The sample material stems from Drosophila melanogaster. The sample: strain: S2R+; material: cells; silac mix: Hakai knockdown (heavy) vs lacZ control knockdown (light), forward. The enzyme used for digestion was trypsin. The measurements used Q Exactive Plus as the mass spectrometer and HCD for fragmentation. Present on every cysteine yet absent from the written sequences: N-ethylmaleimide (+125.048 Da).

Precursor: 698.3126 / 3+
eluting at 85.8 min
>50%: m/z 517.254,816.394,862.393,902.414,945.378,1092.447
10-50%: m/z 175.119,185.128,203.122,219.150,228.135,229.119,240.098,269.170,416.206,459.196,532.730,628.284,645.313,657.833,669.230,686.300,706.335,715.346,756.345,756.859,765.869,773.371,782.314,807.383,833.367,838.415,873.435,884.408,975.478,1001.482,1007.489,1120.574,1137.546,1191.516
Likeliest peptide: TDSHCIYFVEQQTM[+15.9949]NK[+8.0142]
Match probability: 0.99
Formula: C83[13C]6H133N21[15N]2O31S2; Theoretical neutral mass: 2091.9121 Da; Error: +1.8 ppm; Explained intensity: 52%; Backbone bonds with an ion: 10 of 15; Source protein: GTPase-GDP dissociation stimulator vimar (vimar, A1Z6S7); Position in protein: 346-361; Species: Drosophila melanogaster; Measured neutral mass: 2091.916 Da; Order not fixed by the main ion series: T1-C5, N15-K16
What each peak is:
229.119	internal-VE
269.170	y2+
416.206	y3+
517.254	y4+
628.284	y5-NH3+
645.313	y5+
669.230	b5+
756.345	y6-NH3+
773.371	y6+
782.314	b6+
838.415	y7-CH4SO+
884.408	y7-H2O+
902.414	y7+
945.378	b7+
1001.482	y8+
1092.447	b8+
1191.516	b9+